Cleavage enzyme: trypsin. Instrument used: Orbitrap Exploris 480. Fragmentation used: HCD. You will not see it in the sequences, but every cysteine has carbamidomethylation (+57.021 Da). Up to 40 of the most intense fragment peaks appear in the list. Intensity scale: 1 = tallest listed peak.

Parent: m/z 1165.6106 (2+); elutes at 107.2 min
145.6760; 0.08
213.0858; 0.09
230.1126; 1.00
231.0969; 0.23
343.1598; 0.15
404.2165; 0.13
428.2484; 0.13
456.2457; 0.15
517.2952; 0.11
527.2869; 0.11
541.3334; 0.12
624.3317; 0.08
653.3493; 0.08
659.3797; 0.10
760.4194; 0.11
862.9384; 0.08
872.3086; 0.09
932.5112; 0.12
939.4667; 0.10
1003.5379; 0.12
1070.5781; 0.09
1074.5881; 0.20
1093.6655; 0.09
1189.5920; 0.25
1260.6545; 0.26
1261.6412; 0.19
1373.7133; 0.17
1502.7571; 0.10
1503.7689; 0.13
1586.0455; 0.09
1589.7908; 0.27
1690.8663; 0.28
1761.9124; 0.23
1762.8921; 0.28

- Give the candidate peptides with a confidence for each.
  IGEGVIATSELADAATATAAIAADK [0.99]

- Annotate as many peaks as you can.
  343.1598 [int(GEGV)], 404.2165 [y4], 428.2484 [a5], 456.2457 [b5], 517.2952 [y5], 659.3797 [y7], 760.4194 [y8], 932.5112 [y10], 939.4667 [b10-H2O], 1003.5379 [y11], 1070.5781 [b11], 1074.5881 [y12], 1189.5920 [y13], 1260.6545 [y14], 1373.7133 [y15], 1502.7571 [y16], 1503.7689 [y16 iso1], 1589.7908 [y17], 1690.8663 [y18], 1761.9124 [y19]